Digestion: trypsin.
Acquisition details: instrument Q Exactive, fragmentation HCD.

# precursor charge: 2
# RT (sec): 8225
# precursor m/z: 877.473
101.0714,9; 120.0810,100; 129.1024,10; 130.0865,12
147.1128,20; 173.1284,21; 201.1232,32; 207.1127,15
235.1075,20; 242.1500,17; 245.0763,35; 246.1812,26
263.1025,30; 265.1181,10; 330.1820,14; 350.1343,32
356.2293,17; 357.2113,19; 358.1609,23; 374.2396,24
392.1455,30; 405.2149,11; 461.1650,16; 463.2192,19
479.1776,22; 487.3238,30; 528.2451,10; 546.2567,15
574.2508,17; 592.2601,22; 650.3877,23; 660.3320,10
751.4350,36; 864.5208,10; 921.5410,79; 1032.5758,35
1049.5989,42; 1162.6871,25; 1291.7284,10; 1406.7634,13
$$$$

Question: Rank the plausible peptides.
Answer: LSFDELQGLTYLQVK [almost certain]

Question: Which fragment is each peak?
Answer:
mz,ion
120.0810,imm(F)
921.5410,y8+
1049.5989,y9+
751.4350,y6+
1032.5758,y9-NH3+
245.0763,internal DE
350.1343,internal SFD
201.1232,b2+
392.1455,internal FDE
487.3238,y4+
263.1025,internal FD
246.1812,y2+
1162.6871,y10+
374.2396,y3+
358.1609,internal DEL
650.3877,y5+
592.2601,b5+
479.1776,internal SFDE
173.1284,a2+
147.1128,y1+
235.1075,internal SF
463.2192,b4+
357.2113,y3-NH3+
242.1500,internal LQ
574.2508,b5-H2O+
356.2293,y3-H2O+
207.1127,internal SF-CO
330.1820,b3-H2O+
1406.7634,y12+
130.0865,y1-NH3+
405.2149,internal YLQ
864.5208,y7+
1291.7284,y11+
265.1181,internal TY
129.1024,y1-H2O+
101.0714,imm(Q)

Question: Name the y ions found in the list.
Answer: y1, y2, y3, y4, y5, y6, y7, y8, y9, y10, y11 and y12.

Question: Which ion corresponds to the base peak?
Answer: m/z 120.0810 is labelled imm(F), which refers to the immonium ion of phenylalanine.